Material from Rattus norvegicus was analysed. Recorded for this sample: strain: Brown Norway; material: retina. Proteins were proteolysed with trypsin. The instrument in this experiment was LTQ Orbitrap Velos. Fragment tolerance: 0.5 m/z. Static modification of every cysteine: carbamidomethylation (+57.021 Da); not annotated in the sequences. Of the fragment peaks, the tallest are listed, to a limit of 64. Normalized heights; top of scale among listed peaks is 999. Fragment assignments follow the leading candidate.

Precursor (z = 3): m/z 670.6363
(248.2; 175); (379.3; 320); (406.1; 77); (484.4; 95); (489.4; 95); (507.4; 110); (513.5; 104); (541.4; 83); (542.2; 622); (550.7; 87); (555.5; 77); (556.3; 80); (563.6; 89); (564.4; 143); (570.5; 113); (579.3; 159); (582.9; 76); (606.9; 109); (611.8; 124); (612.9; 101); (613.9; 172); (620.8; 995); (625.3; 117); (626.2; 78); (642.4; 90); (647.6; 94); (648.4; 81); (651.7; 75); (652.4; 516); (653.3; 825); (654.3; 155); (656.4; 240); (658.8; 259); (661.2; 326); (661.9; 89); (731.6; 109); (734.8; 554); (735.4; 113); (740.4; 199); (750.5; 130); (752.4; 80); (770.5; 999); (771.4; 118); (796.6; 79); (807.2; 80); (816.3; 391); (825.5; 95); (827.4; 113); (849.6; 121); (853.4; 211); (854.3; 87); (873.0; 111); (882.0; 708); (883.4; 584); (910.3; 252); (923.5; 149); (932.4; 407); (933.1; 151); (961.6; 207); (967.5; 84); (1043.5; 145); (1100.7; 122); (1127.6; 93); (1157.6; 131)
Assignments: 248.2 -> y2, 379.3 -> y3, 542.2 -> y4, 770.5 -> y6, 883.4 -> y7, 1043.5 -> y8, 550.7 -> y9++, 1157.6 -> y10, 579.3 -> y10++, 625.3 -> b6, 740.4 -> b7, 853.4 -> b8, 910.3 -> b9, 967.5 -> b10, 484.4 -> b10++, 1127.6 -> b11, 564.4 -> b11++, 620.8 -> b12++, 734.8 -> b14++, 816.3 -> b15++, 882.0 -> b16++, 932.4 -> b17++, 653.3 -> y5-H2O, 752.4 -> y6-H2O, 570.5 -> y10-H2O++, 555.5 -> b11-H2O++, 611.8 -> b12-H2O++, 873.0 -> b16-H2O++, 923.5 -> b17-H2O++, 771.4 -> y6 M+1, 854.3 -> b8 M+1
Shortlist:
  N[+0.9840]HATAEDLGGCLVEYMTK	strong
PTMs: deamidation on N1 | Chemical formula: C84H132N22O31S2 | Bond coverage: 11 of 17 | Protein: Phakinin (Bfsp2, D3ZER2) | Protein positions: 105-122 | Precursor neutral mass: 2008.887 Da